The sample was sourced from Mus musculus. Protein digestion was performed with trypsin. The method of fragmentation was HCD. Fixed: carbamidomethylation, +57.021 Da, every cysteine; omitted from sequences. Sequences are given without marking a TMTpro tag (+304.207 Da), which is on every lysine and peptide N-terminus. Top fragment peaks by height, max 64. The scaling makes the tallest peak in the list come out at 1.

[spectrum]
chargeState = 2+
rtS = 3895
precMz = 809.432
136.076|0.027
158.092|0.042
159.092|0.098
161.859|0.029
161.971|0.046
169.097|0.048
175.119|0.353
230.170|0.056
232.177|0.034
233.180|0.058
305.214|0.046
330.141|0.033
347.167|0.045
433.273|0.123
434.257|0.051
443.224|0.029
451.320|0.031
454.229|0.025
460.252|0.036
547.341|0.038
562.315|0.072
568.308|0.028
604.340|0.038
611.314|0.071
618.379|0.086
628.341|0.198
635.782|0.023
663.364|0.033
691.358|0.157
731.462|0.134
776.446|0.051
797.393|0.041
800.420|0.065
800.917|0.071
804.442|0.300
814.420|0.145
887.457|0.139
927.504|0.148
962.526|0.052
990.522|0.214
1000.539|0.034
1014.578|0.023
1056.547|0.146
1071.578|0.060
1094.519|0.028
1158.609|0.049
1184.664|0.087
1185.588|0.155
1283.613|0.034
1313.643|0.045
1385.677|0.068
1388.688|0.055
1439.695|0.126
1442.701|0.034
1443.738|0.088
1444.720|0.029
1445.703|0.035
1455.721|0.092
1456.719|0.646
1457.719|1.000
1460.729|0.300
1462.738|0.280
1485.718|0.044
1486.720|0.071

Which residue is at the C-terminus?
Arginine (R).

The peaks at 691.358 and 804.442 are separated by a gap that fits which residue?
Delta = 113.084; match: leucine or isoleucine (L/I) (residue mass 113.084).

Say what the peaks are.
175.119 = y1, 347.167 = y3, 460.252 = y4, 628.341 = y6, 814.420 = y7, 927.504 = y8, 1056.547 = y9, 1185.588 = y10, 433.273 = b1, 562.315 = b2, 691.358 = b3, 804.442 = b4, 990.522 = b5, 1158.609 = b7, 1443.738 = b10, 158.092 = y1-NH3, 330.141 = y3-NH3, 443.224 = y4-NH3, 611.314 = y6-NH3, 797.393 = y7-NH3, 663.364 = a3, 776.446 = a4, 962.526 = a5, 800.420 = prec-H2O++, 800.917 = prec-NH3++, 454.229 = int PALGD, 159.092 = immonium W, 305.214 = intact tag

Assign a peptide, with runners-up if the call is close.
QEEIWPALGDR
Probability correct: 99%
Alternatives: -

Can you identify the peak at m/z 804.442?
You are looking at b4 at m/z 804.442, which corresponds to the first 4 residues (QEEI), charge 1+.

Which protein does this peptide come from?
Huntingtin (Htt, P42859), residues 1102 to 1112.